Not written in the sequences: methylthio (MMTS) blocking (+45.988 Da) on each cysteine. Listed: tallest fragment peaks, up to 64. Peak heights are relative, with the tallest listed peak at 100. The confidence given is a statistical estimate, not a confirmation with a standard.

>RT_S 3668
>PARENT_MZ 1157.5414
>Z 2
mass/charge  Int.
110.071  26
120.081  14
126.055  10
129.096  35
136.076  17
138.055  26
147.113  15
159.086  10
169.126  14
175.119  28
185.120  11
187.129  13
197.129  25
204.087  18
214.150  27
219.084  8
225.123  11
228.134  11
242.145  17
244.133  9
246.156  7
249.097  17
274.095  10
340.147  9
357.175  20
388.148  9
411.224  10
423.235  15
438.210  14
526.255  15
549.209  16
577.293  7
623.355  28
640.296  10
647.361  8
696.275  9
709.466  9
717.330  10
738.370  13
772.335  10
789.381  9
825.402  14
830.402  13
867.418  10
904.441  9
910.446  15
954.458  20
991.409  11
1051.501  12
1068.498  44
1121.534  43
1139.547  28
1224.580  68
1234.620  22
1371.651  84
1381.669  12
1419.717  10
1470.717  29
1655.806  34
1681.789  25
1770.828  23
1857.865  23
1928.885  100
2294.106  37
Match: QIDVSN(+0.98)GQVFGVNSEDSIFTR at M+1
Certainty: probable, 90%
Elemental formula: C99H153N27O37; Share of listed intensity explained: 40%; Backbone bonds with an ion: 14 of 20; Observed mass: 2313.068 Da (M+1 peak)
Fragment assignments:
| m/z | ion |
|---|---|
| 120.081 | Imm-F |
| 175.119 | y1 |
| 225.123 | b2-NH3 |
| 340.147 | b3-NH3 |
| 357.175 | b3 |
| 388.148 | internal-SN(+0.98)GQ |
| 423.235 | y3 |
| 526.255 | b5-NH3 |
| 623.355 | y5 |
| 640.296 | b6-H2O |
| 738.370 | y6 |
| 867.418 | y7 |
| 954.458 | y8 |
| 1068.498 | y9 |
| 1224.580 | y11 |
| 1371.651 | y12 |
| 1470.717 | y13 |
| 1655.806 | y15 |
| 1770.828 | y16 |
| 1857.865 | y17 |

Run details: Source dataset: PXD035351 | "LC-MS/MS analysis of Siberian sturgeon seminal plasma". The sample material stems from Acipenser baerii. The sample: material: seminal plasma; treatment: LH-RH injection. Digestion of the proteins employed trypsin. Instrument = Orbitrap Exploris 480.